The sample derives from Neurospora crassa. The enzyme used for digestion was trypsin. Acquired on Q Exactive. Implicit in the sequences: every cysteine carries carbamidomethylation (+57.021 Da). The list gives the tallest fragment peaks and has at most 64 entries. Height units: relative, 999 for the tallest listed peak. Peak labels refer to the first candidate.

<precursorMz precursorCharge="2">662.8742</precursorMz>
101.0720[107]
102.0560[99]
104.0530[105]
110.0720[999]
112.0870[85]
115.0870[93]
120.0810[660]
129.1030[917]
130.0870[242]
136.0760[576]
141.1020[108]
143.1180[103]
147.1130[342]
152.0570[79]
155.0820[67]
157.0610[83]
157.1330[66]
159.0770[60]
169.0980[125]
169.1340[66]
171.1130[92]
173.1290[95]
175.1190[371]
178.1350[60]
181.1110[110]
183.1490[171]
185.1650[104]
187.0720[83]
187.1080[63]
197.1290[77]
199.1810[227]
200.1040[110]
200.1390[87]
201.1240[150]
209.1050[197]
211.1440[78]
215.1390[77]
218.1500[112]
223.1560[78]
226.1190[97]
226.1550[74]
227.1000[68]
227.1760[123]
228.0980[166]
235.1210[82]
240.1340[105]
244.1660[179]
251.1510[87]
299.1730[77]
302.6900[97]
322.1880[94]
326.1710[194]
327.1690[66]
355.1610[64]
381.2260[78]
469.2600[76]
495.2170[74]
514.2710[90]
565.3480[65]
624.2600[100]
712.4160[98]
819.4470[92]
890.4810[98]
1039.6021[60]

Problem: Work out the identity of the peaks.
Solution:
  104.0530 imm. M
  110.0720 imm. H
  129.1030 y1-H2O
  130.0870 y1-NH3
  147.1130 y1
  199.1810 a2
  200.1390 y2-H2O
  201.1240 y2-NH3
  218.1500 y2
  227.1760 b2
  299.1730 int NLA
  322.1880 int IAH
  514.2710 y10 2+
  819.4470 y8
  890.4810 y9

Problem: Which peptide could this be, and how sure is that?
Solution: LIAHAGSVMNLAK
Conf.: 99%
Close rivals: none found

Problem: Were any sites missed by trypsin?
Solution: No.

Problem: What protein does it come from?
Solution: Nucleolar protein 58 (nop-58, Q8X066), residues 301 to 313.

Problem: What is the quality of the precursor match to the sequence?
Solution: Referenced to the computed m/z of 662.8739, the error is +0.4 ppm.

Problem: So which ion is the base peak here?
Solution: m/z: 110.0720 | Ion: imm. H | Description: the immonium ion of histidine